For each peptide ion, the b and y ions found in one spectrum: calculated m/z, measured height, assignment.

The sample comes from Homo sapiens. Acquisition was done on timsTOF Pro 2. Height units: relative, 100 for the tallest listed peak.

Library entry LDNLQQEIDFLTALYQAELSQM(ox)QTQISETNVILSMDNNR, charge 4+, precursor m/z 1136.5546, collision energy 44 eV
289.162  14 y2
343.161  3 b3
403.205  5 y3
456.245  9 b4
481.740  11 y8 2+
518.232  23 y4
531.274  6 y9 2+
584.304  16 b5
588.296  7 y10 2+
638.819  9 y11 2+
649.272  34 y5
712.362  18 b6
736.304  100 y6
746.857  5 y13 2+
803.399  7 y14 2+
841.405  23 b7
849.388  64 y7
867.428  12 y15 2+
917.952  7 y16 2+
954.489  15 b8
962.472  70 y8
981.981  6 y17 2+
1055.499  10 y18 2+
1061.541  9 y9
1069.516  16 b9
1119.528  4 y19 2+
1163.044  15 y20 2+
1175.584  11 y10
1216.584  8 b10
1219.586  19 y21 2+
1276.631  11 y11
1284.107  9 y22 2+
1319.626  6 y23 2+
1329.668  4 b11
1383.655  4 y24 2+
1405.674  4 y12
1430.716  3 b12
1465.187  5 y25 2+
1492.706  6 y13
1501.753  4 b13
1521.729  10 y26 2+
1557.248  3 y27 2+
1605.790  6 y14
1607.771  4 y28 2+
1614.837  4 b14

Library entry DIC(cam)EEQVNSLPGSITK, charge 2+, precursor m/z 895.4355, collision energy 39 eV
248.160  33 y2
361.245  35 y3
389.149  35 b3
448.277  4 y4
505.298  39 y5
518.192  19 b4
602.351  100 y6
647.234  30 b5
715.435  49 y7
775.293  25 b6
802.467  36 y8
874.361  56 b7
916.510  23 y9
988.404  16 b8
1015.578  27 y10
1075.436  18 b9
1143.637  23 y11
1188.520  19 b10
1272.679  14 y12
1401.722  18 y13

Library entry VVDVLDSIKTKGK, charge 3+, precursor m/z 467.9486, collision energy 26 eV
314.171  5 b3
433.277  23 y4
438.761  40 y8 2+
495.303  35 y9 2+
526.324  23 b5
544.837  27 y10 2+
561.372  26 y5
602.351  100 y11 2+
651.885  44 y12 2+
674.456  27 y6
761.488  30 y7
876.515  39 y8
989.599  31 y9
1088.667  19 y10
1203.694  11 y11

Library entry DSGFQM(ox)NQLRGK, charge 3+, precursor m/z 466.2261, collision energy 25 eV
358.214  63 y6 2+
360.235  19 y3
431.732  65 y7 2+
473.319  38 y4
495.761  67 y8 2+
569.295  100 y9 2+
597.806  46 y10 2+
601.378  34 y5
641.322  19 y11 2+
715.421  54 y6
862.456  37 y7
990.515  19 y8

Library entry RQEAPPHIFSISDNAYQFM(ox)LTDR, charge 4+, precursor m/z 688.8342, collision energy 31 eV
391.194  31 y3
408.709  32 b7 2+
463.724  53 y7 2+
465.251  43 b8 2+
485.247  7 b4
504.278  39 y4
538.785  45 b9 2+
545.255  57 y8 2+
582.301  23 b10 2+
651.313  54 y5
679.352  5 b6
682.359  43 b12 2+
739.873  54 b13 2+
796.894  42 b14 2+
798.381  31 y6
816.411  13 b7
832.413  100 b15 2+
913.945  35 b16 2+
926.440  23 y7
929.495  22 b8
977.974  36 b17 2+
1051.508  12 b18 2+
1089.503  34 y8
1160.541  19 y9

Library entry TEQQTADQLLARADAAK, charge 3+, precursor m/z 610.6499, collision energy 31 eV
289.187  28 y3
359.156  16 b3
404.214  19 y4
475.251  31 y5
528.812  100 y10 2+
586.325  53 y11 2+
588.262  10 b5
621.844  40 y12 2+
631.352  32 y6
672.367  81 y13 2+
702.389  20 y7
736.397  32 y14 2+
800.426  61 y15 2+
815.473  8 y8
864.947  22 y16 2+
902.385  10 b8
928.557  14 y9
1056.616  19 y10
1171.643  12 y11
1242.680  17 y12
1343.728  8 y13